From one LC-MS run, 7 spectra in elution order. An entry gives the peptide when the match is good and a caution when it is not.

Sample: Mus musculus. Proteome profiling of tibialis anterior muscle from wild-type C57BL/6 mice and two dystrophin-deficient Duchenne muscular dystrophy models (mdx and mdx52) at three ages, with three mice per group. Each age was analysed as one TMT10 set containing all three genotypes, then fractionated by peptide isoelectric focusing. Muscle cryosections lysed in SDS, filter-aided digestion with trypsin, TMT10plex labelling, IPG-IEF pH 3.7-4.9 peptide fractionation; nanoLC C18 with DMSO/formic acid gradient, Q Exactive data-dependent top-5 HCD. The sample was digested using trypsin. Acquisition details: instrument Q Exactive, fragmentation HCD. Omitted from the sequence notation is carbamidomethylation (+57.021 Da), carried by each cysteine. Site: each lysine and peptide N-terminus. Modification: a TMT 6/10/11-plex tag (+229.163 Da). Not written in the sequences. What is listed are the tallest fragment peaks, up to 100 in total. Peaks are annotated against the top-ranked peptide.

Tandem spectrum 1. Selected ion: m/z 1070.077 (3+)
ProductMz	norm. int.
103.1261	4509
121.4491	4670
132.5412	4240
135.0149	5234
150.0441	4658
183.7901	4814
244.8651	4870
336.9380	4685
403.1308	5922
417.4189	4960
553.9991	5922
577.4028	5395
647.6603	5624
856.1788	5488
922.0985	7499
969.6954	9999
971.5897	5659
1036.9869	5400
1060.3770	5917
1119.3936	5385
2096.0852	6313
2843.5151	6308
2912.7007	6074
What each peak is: none
Potential peptides: none found

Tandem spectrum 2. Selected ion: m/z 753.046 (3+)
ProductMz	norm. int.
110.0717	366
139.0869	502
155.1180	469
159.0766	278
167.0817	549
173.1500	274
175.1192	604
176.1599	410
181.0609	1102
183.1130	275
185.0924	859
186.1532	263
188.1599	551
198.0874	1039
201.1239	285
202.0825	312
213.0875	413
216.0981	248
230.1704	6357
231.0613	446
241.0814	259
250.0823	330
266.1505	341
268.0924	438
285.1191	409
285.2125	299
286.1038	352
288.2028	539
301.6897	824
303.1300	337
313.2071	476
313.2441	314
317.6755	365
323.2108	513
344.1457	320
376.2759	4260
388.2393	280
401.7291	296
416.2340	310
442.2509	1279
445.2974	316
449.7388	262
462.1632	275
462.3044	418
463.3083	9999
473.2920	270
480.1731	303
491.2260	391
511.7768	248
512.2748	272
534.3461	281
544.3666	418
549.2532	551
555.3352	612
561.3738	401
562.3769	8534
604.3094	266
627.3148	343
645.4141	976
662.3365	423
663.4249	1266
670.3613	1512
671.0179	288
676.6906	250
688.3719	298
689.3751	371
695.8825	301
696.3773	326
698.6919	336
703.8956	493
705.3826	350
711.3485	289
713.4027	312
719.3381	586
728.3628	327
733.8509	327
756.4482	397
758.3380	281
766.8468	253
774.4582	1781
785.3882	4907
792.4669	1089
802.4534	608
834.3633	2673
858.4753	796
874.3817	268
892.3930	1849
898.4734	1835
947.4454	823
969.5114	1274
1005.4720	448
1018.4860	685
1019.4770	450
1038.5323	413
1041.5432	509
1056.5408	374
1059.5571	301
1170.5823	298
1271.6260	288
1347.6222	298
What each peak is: none
Potential peptides: no reliable match

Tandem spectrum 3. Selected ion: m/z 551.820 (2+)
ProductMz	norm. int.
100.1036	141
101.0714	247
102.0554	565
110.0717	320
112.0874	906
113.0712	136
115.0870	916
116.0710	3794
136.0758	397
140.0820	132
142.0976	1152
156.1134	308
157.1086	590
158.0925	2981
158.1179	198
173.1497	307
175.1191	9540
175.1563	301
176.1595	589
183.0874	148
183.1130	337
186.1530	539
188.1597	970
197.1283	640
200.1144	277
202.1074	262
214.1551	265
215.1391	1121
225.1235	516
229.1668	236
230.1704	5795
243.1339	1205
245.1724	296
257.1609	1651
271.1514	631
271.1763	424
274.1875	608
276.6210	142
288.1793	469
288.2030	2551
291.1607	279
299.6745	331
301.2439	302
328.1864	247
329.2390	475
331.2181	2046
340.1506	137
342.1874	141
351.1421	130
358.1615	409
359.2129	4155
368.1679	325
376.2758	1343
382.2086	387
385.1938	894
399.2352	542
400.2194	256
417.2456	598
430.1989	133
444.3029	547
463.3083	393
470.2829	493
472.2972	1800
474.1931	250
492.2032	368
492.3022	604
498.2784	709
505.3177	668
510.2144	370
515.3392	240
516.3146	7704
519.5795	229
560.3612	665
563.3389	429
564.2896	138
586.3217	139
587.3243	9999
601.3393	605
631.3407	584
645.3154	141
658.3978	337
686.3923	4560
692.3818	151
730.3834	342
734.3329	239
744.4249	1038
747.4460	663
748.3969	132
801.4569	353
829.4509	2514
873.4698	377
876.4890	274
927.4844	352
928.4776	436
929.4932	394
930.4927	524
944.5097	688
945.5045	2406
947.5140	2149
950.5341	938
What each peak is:
| m/z | ion |
|---|---|
| 175.1191 | y1 |
| 417.2456 | y3 |
| 516.3146 | y4 |
| 631.3407 | y5 |
| 744.4249 | y6 |
| 359.2129 | b1 |
| 472.2972 | b2 |
| 587.3243 | b3 |
| 686.3923 | b4 |
| 157.1086 | y1-18 |
| 158.0925 | y1-17 |
| 399.2352 | y3-18 |
| 400.2194 | y3-17 |
| 331.2181 | a1 |
| 444.3029 | a2 |
| 658.3978 | a4 |
| 215.1391 | int. LE-28 |
| 225.1235 | int. LE-18 |
| 243.1339 | int. LE |
| 328.1864 | int. IDV |
| 102.0554 | imm. E |
| 112.0874 | imm. R-17 |
| 230.1704 | tag ion |
Potential peptides:
* EIDVLER	tentative
* EIDVELR	doubtful
The order of two neighbouring residues is in doubt.

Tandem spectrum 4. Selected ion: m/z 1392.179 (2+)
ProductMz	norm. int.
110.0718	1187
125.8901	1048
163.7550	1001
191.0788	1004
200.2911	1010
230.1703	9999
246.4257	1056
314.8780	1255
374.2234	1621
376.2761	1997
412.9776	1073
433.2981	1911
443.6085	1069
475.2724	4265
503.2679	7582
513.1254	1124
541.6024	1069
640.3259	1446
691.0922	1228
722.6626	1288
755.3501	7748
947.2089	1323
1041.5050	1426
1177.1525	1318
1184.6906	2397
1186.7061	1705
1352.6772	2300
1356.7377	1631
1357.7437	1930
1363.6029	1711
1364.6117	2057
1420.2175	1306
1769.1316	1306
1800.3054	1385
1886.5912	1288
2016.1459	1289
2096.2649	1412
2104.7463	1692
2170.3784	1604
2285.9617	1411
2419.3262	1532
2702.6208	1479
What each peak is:
| m/z | ion |
|---|---|
| 376.2761 | y1 |
| 433.2981 | y2 |
| 374.2234 | b2 |
| 503.2679 | b3 |
| 640.3259 | b4 |
| 755.3501 | b5 |
| 1363.6029 | b11 |
| 1184.6906 | y9-64 |
| 1356.7377 | y11-64 |
| 475.2724 | a3 |
| 110.0718 | imm. H |
| 230.1703 | tag ion |
| 1357.7437 | y11-64 isotope |
| 1364.6117 | b11 isotope |
Potential peptides:
* SGEHDFGAAFDGDGDRNM[Oxidation]ILGK	fairly confident
Modified residues: oxidation on M18
Share of listed intensity explained: 56%
Order not fixed by the main ion series: S1-G2, F6-D11, G12-L20

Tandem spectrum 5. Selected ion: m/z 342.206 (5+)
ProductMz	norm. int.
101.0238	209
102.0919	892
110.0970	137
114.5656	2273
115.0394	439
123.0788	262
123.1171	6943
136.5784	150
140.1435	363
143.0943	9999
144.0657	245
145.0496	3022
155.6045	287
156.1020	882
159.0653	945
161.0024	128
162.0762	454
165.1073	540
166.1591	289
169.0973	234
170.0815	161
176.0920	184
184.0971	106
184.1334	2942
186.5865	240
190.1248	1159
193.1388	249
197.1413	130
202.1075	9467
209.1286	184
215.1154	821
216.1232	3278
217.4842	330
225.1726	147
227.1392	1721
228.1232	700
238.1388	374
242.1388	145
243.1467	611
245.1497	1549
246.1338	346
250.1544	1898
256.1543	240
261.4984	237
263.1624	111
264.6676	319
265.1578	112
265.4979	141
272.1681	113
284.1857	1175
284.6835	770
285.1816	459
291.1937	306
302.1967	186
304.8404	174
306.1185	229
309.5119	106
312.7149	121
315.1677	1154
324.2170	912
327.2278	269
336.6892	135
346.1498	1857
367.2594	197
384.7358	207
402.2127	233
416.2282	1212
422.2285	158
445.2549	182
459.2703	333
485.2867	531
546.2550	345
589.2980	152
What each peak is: none
Potential peptides: no reliable match

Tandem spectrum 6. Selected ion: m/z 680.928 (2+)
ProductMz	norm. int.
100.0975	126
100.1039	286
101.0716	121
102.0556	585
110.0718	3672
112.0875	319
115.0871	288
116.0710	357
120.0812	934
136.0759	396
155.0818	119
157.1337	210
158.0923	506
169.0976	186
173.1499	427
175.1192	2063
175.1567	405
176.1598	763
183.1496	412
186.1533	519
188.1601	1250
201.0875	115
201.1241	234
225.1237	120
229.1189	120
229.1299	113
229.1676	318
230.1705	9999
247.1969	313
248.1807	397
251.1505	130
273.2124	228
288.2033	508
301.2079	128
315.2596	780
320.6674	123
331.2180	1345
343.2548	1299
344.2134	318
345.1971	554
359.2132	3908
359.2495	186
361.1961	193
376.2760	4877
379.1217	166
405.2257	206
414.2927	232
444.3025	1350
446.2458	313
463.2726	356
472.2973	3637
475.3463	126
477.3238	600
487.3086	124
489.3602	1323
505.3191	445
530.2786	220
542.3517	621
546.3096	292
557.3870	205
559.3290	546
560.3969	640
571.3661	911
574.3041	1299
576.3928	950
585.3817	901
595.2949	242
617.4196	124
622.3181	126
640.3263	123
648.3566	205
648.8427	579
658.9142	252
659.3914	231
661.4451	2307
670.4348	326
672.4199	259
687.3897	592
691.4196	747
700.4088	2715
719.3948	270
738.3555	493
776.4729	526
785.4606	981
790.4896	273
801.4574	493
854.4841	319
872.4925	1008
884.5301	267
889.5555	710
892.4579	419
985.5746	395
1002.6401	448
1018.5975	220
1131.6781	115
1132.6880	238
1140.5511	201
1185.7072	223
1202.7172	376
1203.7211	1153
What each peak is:
| m/z | ion |
|---|---|
| 376.2760 | y1 |
| 489.3602 | y2 |
| 560.3969 | y3 |
| 661.4451 | y4 |
| 776.4729 | y5 |
| 889.5555 | y6 |
| 1002.6401 | y7 |
| 359.2132 | b1 |
| 472.2973 | b2 |
| 585.3817 | b3 |
| 700.4088 | b4 |
| 801.4574 | b5 |
| 872.4925 | b6 |
| 985.5746 | b7 |
| 359.2495 | y1-17 |
| 854.4841 | b6-18 |
| 331.2180 | a1 |
| 444.3025 | a2 |
| 557.3870 | a3 |
| 672.4199 | p-17^2+ |
| 102.0556 | imm. E |
| 230.1705 | tag ion |
Potential peptides:
* EILDTALK	fairly confident
Modified residues: only the fixed ones
Share of listed intensity explained: 52%
Order not fixed by the main ion series: none

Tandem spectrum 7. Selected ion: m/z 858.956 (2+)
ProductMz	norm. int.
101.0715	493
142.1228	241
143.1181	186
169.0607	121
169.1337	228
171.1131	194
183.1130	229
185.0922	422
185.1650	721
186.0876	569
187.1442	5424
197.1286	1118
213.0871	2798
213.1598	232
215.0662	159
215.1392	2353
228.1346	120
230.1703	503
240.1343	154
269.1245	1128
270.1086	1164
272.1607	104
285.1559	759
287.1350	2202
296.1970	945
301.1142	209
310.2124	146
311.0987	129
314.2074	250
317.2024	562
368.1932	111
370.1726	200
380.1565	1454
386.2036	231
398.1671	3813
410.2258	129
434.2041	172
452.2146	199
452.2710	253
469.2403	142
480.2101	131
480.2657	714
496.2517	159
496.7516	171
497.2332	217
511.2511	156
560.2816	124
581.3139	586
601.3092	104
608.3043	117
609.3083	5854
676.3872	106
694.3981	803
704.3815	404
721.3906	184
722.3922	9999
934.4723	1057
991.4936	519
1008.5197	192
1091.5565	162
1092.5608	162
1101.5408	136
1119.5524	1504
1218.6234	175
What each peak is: none
Potential peptides: none found